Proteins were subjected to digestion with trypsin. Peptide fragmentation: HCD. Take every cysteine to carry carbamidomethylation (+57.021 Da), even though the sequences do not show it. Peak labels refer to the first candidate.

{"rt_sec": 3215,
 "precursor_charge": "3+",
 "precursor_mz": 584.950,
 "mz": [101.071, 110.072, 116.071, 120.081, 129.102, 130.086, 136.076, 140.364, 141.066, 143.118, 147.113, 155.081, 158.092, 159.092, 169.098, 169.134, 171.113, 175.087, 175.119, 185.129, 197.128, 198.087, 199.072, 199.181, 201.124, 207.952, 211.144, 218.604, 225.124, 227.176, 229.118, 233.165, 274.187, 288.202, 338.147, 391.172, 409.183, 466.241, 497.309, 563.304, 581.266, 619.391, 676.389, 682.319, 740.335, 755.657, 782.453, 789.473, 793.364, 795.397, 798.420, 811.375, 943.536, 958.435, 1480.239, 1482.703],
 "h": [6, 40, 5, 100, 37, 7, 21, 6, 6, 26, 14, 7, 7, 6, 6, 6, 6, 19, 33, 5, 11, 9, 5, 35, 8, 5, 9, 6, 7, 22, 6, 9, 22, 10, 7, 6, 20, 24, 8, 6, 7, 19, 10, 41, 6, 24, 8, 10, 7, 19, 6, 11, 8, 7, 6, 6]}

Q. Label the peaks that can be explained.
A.
y(1) +R	175.119
y(4) +SFG	466.241
y(5) +D	581.266
y(6) +T	682.319
y(7) +L	795.397
b(3) +EHA	338.147
b(4) +A	409.183
b(7) +PFS	740.335
b(8) +A	811.375
b(9) +F	958.435
y(1)-NH3	158.092
b(4)-H2O	391.172
b(8)-H2O	793.364
internal AP	169.098
immonium H	110.072
immonium F	120.081

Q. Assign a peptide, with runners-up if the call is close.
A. EHAAPFSAFLTDSFGR, probability 0.99

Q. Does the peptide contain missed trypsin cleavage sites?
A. No missed cleavages.